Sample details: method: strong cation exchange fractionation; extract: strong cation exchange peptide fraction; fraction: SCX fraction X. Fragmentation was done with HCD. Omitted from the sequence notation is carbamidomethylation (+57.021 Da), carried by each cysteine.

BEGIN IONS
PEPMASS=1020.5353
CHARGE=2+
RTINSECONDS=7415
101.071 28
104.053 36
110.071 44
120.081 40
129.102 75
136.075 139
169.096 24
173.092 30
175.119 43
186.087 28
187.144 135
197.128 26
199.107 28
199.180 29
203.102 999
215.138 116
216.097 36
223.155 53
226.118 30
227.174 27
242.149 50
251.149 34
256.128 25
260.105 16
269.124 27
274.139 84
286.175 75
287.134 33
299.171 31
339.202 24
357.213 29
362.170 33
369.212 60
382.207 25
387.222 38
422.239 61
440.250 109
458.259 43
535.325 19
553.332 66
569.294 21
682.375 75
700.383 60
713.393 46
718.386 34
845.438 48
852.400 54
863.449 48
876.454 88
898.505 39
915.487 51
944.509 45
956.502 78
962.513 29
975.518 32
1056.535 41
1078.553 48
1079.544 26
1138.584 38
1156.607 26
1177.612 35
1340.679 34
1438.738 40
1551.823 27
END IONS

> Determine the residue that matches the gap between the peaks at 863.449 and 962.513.
Observed difference: 99.064. Matching residue: valine (V). Residue mass: 99.068.

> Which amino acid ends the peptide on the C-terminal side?
The residue is serine (S).

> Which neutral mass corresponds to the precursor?
Result 2039.056 Da; calc: (m/z − 1.00728) × 2.

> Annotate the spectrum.
203.102 is y2, 136.075 is immonium Y, 187.144 is a2, 215.138 is b2, 440.250 is b5-H2O, 274.139 is y3, 286.175 is b3, 682.375 is b7-H2O, 553.332 is b6-H2O, 700.383 is b7, 369.212 is b4-H2O, 915.487 is y9, 242.149 is QL internal, 845.438 is b8-H2O, 863.449 is b8, 1078.553 is y10, 944.509 is b9-H2O, 458.259 is b5, 387.222 is b4, 216.097 is QS internal, 1177.612 is y11, 1340.679 is y12, 287.134 is QSA internal, 299.171 is GQL internal, 173.092 is AT internal, 357.213 is IATA internal, 962.513 is b9, 101.071 is immonium Q, 186.087 is GQ internal, 1551.823 is b14, 269.124 is QSA-H2O internal, 197.128 is b2-H2O, 256.128 is y3-H2O, 169.096 is AP internal

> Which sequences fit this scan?
TIATALEYVYKGQLQSAPS
Confidence: 99%
Not ruled out: none

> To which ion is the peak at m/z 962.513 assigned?
The peak at m/z 962.513 is the ion b9, which here means the first 9 residues (TIATALEYV), charge 1+.

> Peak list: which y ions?
y2, y3, y9, y10, y11 and y12.